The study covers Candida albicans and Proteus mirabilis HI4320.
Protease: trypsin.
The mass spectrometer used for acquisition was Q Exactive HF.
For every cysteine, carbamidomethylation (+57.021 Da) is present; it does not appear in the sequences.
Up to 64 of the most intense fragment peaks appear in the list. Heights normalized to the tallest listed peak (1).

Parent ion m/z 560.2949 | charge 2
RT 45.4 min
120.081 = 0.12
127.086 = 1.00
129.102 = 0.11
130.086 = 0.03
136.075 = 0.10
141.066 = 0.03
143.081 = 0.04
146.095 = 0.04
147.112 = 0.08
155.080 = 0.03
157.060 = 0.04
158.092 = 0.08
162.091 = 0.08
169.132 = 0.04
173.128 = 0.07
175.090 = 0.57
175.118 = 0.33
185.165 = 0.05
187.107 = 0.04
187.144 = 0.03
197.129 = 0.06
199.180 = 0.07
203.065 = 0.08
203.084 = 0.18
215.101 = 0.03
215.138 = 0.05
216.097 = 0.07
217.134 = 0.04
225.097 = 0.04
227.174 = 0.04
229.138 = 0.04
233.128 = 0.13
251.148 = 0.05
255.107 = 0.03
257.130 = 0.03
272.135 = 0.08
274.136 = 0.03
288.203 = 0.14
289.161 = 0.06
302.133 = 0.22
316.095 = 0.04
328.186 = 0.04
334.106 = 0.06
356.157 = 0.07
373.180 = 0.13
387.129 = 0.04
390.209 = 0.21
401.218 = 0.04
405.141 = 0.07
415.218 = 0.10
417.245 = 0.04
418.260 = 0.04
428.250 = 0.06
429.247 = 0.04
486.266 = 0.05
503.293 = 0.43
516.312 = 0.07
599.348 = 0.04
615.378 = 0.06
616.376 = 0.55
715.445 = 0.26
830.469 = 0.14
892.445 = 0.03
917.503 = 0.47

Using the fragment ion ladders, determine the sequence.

The neutral mass is 1118.575 Da for the 2+ precursor at m/z 560.2949.

y-ion series, C-terminus onward, starting at 19.018 (water plus a proton):
y1 175.118: +156.100 = R
y2 289.161: +114.043 = N
y3 390.209: +101.048 = T
y4 503.293: +113.084 = L/I
y5 616.376: +113.083 = L/I
y6 715.445: +99.069 = V
y7 830.469: +115.024 = D
y8 917.503: +87.034 = S
The gap from the last y ion to the whole peptide (MH+) is 202.08, which corresponds to possibly A + M, or T + T

b series, N-terminal end first, starting from the mass of a proton (1.007):
b2 203.084: +202.077 = possibly A + M, or D + S, or T + T
b4 405.141: +202.057 = possibly D + S

That gives [gap 202.077]SDVLLTNR; these steps do not settle the rest. L stands for leucine or isoleucine, which have the same mass.

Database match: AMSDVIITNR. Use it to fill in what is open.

202.077 = AM (calculated 202.078)
Calculated mass 1118.575 Da; observed 1118.575 Da.

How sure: almost certain, 99%
What each peak is: y(1)-NH3 (158.092); a(2) (175.090); y(1) (175.118); int(DV-CO) (187.107); int(IT-CO) (187.144); int(IT-H2O) (197.129); int(II-CO) (199.180); int(SD) (203.065); b(2) (203.084); int(DV) (215.101); int(IT) (215.138); int(TN) (216.097); int(II) (227.174); y(2)-NH3 (272.135); y(2) (289.161); int(SDV) (302.133); int(MSD-H2O) (316.095); int(DVI) (328.186); int(MSD) (334.106); y(3)-NH3 (373.180); b(4)-H2O (387.129); y(3) (390.209); b(4) (405.141); int(SDVI) (415.218); y(4)-NH3 (486.266); y(4) (503.293); y(5)-NH3 (599.348); y(5) (616.376); y(6) (715.445); y(7) (830.469); y(8) (917.503)